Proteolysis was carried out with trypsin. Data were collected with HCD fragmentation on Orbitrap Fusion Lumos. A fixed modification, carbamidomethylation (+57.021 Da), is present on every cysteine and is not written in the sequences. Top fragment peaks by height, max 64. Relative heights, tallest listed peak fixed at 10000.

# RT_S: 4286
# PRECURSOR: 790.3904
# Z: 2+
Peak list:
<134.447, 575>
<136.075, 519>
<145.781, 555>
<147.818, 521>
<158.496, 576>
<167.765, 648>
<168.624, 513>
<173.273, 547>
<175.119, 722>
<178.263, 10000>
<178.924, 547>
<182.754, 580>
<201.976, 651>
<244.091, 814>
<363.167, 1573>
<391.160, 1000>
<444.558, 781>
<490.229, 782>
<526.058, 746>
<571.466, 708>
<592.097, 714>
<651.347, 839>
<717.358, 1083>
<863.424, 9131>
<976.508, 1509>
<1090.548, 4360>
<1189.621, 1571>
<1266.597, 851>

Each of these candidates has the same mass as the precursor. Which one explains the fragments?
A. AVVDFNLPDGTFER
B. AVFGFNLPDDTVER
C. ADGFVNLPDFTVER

Pick C, ADGFVNLPDFTVER. Compare the matched b and y ions: 1 for A, 1 for B and 10 for C.

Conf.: confident, 99%
Labelled peaks: y_1+ 175.119, b_3+ 244.091, a_4+ 363.167, b_4+ 391.160, b_5+ 490.229, y_5+ 651.347, b_7+ 717.358, y_7+ 863.424, y_8+ 976.508, y_9+ 1090.548, y_10+ 1189.621